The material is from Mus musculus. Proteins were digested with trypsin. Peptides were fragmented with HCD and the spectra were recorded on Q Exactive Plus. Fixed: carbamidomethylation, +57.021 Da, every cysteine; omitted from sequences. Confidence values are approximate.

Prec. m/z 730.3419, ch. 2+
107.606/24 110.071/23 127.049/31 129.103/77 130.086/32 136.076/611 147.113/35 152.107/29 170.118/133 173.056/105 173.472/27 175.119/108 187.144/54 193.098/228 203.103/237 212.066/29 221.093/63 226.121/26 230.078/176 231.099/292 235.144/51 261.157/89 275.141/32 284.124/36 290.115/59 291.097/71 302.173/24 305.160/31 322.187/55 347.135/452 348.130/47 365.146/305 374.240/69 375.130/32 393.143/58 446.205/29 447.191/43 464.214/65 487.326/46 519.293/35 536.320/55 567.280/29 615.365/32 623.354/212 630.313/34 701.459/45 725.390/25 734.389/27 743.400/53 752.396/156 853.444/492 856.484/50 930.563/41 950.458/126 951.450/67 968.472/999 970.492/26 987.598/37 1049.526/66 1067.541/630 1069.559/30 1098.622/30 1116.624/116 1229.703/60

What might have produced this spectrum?
GDGYVDTESK(+86.04)FR - 90%

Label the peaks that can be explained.
175.12 (y(1) +R), 322.19 (y(2) +F), 536.32 (y(3) +K(+86.04)), 623.35 (y(4) +S), 752.40 (y(5) +E), 853.44 (y(6) +T), 968.47 (y(7) +D), 1067.54 (y(8) +V), 173.06 (b(2) +GD), 230.08 (b(3) +G), 393.14 (b(4) +Y), 305.16 (y(2)-NH3), 519.29 (y(3)-NH3), 734.39 (y(5)-H2O), 950.46 (y(7)-H2O), 951.45 (y(7)-NH3), 1049.53 (y(8)-H2O), 212.07 (b(3)-H2O), 375.13 (b(4)-H2O), 365.15 (a(4)), 193.10 (int(GY-CO)), 203.10 (int(TE-CO)), 221.09 (int(GY)), 231.10 (int(TE)), 302.17 (int(SK(+86.04))), 136.08 (Imm-Y)

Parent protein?
Selenoprotein W (Selenow, P63300), residues 63 to 74.

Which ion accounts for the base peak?
m/z 968.472 is due to y(7), that is, the last 7 residues (DTESKFR), charge 1+.

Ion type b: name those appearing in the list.
b2, b3 and b4.